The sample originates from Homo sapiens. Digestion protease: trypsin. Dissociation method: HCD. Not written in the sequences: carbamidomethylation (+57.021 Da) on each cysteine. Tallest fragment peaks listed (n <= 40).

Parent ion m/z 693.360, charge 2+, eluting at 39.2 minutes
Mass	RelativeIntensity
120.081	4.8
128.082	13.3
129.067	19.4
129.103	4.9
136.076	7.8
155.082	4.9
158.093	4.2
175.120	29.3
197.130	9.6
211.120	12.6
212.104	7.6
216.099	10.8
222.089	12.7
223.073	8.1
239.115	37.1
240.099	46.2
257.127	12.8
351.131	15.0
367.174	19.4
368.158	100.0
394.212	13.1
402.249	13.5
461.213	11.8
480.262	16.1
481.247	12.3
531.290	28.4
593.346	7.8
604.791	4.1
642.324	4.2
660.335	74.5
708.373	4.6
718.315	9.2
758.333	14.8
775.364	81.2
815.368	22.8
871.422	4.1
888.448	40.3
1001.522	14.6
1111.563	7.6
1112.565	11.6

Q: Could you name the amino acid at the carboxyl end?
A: Arginine, i.e. R.

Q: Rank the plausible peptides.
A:
1. QQQLLN(+0.98)EENLR	99%

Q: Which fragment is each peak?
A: y1-NH3 = 158.093, y1 = 175.120, b2-H2O = 239.115, b2-NH3 = 240.099, b2 = 257.127, b3-H2O = 367.174, b3-NH3 = 368.158, y3 = 402.249, b4-H2O = 480.262, b4-NH3 = 481.247, y4 = 531.290, b5-H2O = 593.346, y5-H2O = 642.324, y5 = 660.335, b6-H2O = 708.373, y6-NH3 = 758.333, y6 = 775.364, y7-NH3 = 871.422, y7 = 888.448, y9-NH3 = 1112.565

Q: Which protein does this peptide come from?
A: ATPase family AAA domain-containing protein 3A (ATAD3A, Q9NVI7), residues 147 to 157; number of other genes with the same peptide: 1.

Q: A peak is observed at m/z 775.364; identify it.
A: The identity of the m/z 775.364 peak is y6: the last 6 residues (NEENLR), charge 1+.

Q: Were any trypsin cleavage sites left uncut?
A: No.